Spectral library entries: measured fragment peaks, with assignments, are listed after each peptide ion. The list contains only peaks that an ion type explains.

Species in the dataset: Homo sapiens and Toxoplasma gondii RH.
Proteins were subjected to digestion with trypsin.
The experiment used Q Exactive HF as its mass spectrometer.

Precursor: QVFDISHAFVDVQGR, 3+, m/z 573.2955
[110.072,49] immonium H
[120.081,101] immonium F
[175.119,62] y1
[200.140,49] a2
[360.199,45] y3
[405.201,77] b7-H2O++
[440.721,39] b8-H2O++
[459.270,194] y4
[472.220,73] b4-H2O
[514.767,109] y9++
[558.282,82] y10++
[585.299,43] b5-H2O
[673.359,328] y6
[745.888,89] y13++
[820.436,738] y7
[881.428,51] b8-NH3
[891.470,999] y8
[1028.519,224] y9
[1115.561,240] y10
Chance of being right: 99%